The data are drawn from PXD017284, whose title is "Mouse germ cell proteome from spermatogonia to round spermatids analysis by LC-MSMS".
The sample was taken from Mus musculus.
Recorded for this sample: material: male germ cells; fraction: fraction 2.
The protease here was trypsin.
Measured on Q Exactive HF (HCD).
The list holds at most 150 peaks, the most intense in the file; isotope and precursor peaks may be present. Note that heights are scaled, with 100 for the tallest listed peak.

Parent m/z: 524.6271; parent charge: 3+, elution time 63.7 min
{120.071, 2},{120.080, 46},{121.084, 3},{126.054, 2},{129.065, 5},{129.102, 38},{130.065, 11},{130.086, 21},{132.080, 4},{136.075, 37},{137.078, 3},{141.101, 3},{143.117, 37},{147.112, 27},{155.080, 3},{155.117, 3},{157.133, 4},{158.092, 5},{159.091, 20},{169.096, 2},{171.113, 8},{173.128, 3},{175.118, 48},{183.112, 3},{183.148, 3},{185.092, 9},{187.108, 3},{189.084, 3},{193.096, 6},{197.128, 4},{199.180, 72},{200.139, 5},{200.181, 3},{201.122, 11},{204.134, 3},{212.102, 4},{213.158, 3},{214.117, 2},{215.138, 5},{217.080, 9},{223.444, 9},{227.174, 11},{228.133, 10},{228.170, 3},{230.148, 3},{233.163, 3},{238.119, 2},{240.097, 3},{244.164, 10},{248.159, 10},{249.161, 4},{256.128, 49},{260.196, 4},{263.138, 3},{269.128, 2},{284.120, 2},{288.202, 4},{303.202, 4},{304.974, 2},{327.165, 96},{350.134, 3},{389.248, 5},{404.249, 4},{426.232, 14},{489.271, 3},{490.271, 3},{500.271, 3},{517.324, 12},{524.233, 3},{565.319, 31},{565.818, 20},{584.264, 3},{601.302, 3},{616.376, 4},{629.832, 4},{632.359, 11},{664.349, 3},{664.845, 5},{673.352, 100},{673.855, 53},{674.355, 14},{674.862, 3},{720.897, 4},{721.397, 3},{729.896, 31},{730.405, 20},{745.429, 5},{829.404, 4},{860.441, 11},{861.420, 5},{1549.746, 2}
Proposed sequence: LLSELRDEVQTLR
ID confidence: firm
Modifications: none
Chemical formula: C67H118N20O23
Calculated mass: 1570.8679 Da
Mass error: -5.3 ppm
Explained intensity: 39%
Backbone bonds with an ion: 9 of 12
Organism: Mus musculus
Measured neutral mass: 1570.859 Da
Residues whose order the peaks leave open: L5-R6, D7-E8, V9-Q10
Peak assignments:
y1-NH3 158.092
y1 175.118
a2 199.180
a2 M+1 200.181
b2 227.174
y2 288.202
y3 389.248
y9++ 565.319
y9++ M+1 565.818
y5 616.376
y10++ 629.832
y11-H2O++ 664.349
y11-NH3++ 664.845
y11++ 673.352
y11++ M+1 673.855
y11++ M+2 674.355
y11++ M+3 674.862
y12-H2O++ 720.897
y12-H2O++ M+1 721.397
y12++ 729.896
y7 860.441